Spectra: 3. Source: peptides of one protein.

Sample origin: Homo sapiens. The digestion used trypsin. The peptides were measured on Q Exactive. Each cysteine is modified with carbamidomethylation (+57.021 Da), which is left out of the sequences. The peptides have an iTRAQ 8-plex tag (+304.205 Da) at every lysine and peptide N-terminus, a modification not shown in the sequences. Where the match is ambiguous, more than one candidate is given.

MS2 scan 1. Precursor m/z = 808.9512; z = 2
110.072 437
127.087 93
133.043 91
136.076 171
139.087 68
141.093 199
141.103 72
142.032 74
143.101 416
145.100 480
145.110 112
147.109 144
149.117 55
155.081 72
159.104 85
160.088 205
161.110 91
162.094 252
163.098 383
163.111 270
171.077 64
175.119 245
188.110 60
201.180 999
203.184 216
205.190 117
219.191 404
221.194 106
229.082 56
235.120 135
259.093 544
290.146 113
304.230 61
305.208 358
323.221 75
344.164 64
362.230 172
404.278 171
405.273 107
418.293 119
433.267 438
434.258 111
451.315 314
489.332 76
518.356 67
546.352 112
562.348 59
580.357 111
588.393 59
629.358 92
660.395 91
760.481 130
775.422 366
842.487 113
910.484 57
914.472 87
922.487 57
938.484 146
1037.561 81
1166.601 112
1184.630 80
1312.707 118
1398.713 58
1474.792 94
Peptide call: QINDYVEK (near certain)
Labelled peaks:
110.072 437 unknown
127.087 93 unknown
133.043 91 unknown
136.076 171 imm(Y)
139.087 68 unknown
141.093 199 unknown
141.103 72 unknown
142.032 74 unknown
143.101 416 unknown
145.100 480 unknown
145.110 112 unknown
147.109 144 unknown
149.117 55 unknown
155.081 72 unknown
159.104 85 unknown
160.088 205 unknown
161.110 91 unknown
162.094 252 unknown
163.098 383 unknown
163.111 270 unknown
171.077 64 unknown
175.119 245 unknown
188.110 60 unknown
201.180 999 unknown
203.184 216 unknown
205.190 117 unknown
219.191 404 unknown
221.194 106 unknown
229.082 56 unknown
235.120 135 unknown
259.093 544 unknown
290.146 113 unknown
304.230 61 unknown
305.208 358 tag ion
323.221 75 unknown
344.164 64 unknown
362.230 172 unknown
404.278 171 unknown
405.273 107 a1
418.293 119 unknown
433.267 438 b1
434.258 111 unknown
451.315 314 y1
489.332 76 unknown
518.356 67 a2
546.352 112 b2
562.348 59 y2-H2O
580.357 111 y2
588.393 59 unknown
629.358 92 unknown
660.395 91 b3
760.481 130 unknown
775.422 366 b4
842.487 113 y4
910.484 57 a5
914.472 87 unknown
922.487 57 unknown
938.484 146 b5
1037.561 81 b6
1166.601 112 b7
1184.630 80 y7
1312.707 118 unknown
1398.713 58 unknown
1474.792 94 unknown

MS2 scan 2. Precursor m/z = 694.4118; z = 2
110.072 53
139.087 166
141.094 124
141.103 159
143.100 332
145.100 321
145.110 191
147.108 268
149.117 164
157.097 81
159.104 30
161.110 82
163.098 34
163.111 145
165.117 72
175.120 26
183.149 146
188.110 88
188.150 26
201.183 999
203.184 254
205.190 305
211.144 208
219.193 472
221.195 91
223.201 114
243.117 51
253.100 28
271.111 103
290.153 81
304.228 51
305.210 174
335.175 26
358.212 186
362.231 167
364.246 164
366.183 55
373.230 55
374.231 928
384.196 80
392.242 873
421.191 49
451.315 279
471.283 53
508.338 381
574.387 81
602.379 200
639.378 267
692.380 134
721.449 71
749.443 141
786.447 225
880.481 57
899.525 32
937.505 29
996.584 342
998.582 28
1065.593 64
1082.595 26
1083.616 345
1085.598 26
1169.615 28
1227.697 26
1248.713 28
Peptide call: SPLFMGK (near certain)
Labelled peaks:
110.072 53 unknown
139.087 166 unknown
141.094 124 unknown
141.103 159 unknown
143.100 332 unknown
145.100 321 unknown
145.110 191 unknown
147.108 268 unknown
149.117 164 unknown
157.097 81 unknown
159.104 30 unknown
161.110 82 unknown
163.098 34 unknown
163.111 145 unknown
165.117 72 unknown
175.120 26 unknown
183.149 146 unknown
188.110 88 unknown
188.150 26 unknown
201.183 999 unknown
203.184 254 unknown
205.190 305 unknown
211.144 208 unknown
219.193 472 unknown
221.195 91 unknown
223.201 114 unknown
243.117 51 unknown
253.100 28 unknown
271.111 103 unknown
290.153 81 unknown
304.228 51 unknown
305.210 174 tag ion
335.175 26 unknown
358.212 186 internal PLF
362.231 167 unknown
364.246 164 a1
366.183 55 unknown
373.230 55 unknown
374.231 928 unknown
384.196 80 unknown
392.242 873 b1
421.191 49 unknown
451.315 279 y1
471.283 53 b2-H2O
508.338 381 y2
574.387 81 a3
602.379 200 b3
639.378 267 y3
692.380 134 unknown
721.449 71 a4
749.443 141 b4
786.447 225 y4
880.481 57 b5
899.525 32 y5
937.505 29 b6
996.584 342 y6
998.582 28 unknown
1065.593 64 unknown
1082.595 26 unknown
1083.616 345 unknown
1085.598 26 unknown
1169.615 28 unknown
1227.697 26 unknown
1248.713 28 unknown

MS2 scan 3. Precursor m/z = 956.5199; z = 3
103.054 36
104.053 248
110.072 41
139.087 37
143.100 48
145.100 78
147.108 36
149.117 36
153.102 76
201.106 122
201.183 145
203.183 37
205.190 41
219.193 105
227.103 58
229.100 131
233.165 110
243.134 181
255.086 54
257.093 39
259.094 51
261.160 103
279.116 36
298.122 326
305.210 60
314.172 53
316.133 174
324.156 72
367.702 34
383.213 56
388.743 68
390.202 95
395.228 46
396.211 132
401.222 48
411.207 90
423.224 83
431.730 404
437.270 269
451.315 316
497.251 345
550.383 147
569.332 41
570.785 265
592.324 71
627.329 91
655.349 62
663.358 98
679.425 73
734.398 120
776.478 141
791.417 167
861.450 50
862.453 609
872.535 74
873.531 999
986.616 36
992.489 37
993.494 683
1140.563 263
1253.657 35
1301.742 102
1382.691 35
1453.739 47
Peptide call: GTEAAGAMFLEAIPMSIPPEVK (near certain)
Labelled peaks:
103.054 36 unknown
104.053 248 imm(M)
110.072 41 unknown
139.087 37 unknown
143.100 48 unknown
145.100 78 unknown
147.108 36 unknown
149.117 36 unknown
153.102 76 unknown
201.106 122 internal PM-CO
201.183 145 unknown
203.183 37 unknown
205.190 41 unknown
219.193 105 unknown
227.103 58 internal PE
229.100 131 internal PM
233.165 110 internal FL-CO
243.134 181 internal LE
255.086 54 unknown
257.093 39 unknown
259.094 51 unknown
261.160 103 internal FL
279.116 36 internal MF
298.122 326 internal PMS-H2O
305.210 60 tag ion
314.172 53 internal LEA
316.133 174 internal PMS
324.156 72 internal PPE
367.702 34 unknown
383.213 56 unknown
388.743 68 y4++
390.202 95 internal FLE
395.228 46 internal SIPP
396.211 132 unknown
401.222 48 unknown
411.207 90 unknown
423.224 83 internal PPEV
431.730 404 unknown
437.270 269 y5++
451.315 316 y1
497.251 345 unknown
550.383 147 y2
569.332 41 unknown
570.785 265 unknown
592.324 71 b3
627.329 91 unknown
655.349 62 unknown
663.358 98 b4
679.425 73 y3
734.398 120 b5
776.478 141 y4
791.417 167 b6
861.450 50 unknown
862.453 609 b7
872.535 74 unknown
873.531 999 y5
986.616 36 y6
992.489 37 unknown
993.494 683 b8
1140.563 263 b9
1253.657 35 b10
1301.742 102 y9
1382.691 35 b11
1453.739 47 unknown

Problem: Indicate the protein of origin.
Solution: Alpha-1-antitrypsin (SERPINA1, P01009).

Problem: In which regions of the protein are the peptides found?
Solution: QINDYVEK (180-187), GTEAAGAMFLEAIPMSIPPEVK (368-389), SPLFMGK (405-411).

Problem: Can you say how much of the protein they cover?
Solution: Residue count: 37 covered of 418 total (9%).